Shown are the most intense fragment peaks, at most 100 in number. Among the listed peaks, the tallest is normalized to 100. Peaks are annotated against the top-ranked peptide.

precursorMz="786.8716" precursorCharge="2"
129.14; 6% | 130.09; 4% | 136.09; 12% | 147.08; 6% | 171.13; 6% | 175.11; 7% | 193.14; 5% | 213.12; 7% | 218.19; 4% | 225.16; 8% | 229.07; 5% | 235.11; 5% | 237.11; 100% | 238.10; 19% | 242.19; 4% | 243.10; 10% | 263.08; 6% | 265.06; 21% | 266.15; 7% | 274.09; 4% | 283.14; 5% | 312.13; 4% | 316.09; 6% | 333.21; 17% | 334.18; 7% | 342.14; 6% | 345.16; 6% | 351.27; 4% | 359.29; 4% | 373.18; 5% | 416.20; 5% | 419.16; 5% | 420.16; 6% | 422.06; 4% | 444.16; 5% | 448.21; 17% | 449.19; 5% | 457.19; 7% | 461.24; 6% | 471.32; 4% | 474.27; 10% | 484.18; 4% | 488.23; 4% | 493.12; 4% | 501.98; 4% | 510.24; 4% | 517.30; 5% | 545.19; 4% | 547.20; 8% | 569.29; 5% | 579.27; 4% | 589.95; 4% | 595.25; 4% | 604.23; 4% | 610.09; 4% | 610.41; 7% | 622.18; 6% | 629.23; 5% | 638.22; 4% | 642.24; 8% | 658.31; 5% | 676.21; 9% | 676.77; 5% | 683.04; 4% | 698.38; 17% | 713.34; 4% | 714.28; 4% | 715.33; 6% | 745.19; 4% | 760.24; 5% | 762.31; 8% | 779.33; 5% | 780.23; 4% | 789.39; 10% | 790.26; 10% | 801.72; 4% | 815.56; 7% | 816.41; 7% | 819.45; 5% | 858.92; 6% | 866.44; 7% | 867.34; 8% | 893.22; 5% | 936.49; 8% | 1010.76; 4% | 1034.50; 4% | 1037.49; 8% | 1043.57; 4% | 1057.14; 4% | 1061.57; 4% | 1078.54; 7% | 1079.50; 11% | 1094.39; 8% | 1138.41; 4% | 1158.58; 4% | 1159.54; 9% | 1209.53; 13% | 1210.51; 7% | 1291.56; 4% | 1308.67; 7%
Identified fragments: 147.08 [y(1) +K]; 333.21 [y(2) +W]; 448.21 [y(3) +D]; 547.20 [y(4) +V]; 789.39 [y(6) +NQ]; 936.49 [y(7) +F]; 1037.49 [y(8) +T]; 1094.39 [y(9) +G]; 1209.53 [y(10) +D]; 1308.67 [y(11) +V]; 265.06 [b(2) +TY]; 129.14 [y(1)-H2O]; 658.31 [y(5)-NH3]; 1291.56 [y(11)-NH3]; 461.24 [b(4)-H2O]; 237.11 [a(2)]; 136.09 [imm Y]; 449.19 [y(3) M+1]; 1210.51 [y(10) M+1]
Putative IDs:
  TYVDGTFNQVDWK	0.99
Modified residues: none
Molecular formula: C72H101N17O23
From protein: Carboxyl-terminal-processing protease (Tery_4518, Q10W72)
Position in protein: 54-66
Taxon: Trichodesmium erythraeum

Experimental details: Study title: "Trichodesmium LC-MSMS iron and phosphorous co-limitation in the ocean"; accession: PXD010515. The sample comes from Trichodesmium erythraeum IMS101. Sample details: strain: IMS101. Peptides were produced with trypsin as the protease. Recorded on Orbitrap Fusion. Fragments were measured at unit resolution, so match them within 0.5 m/z.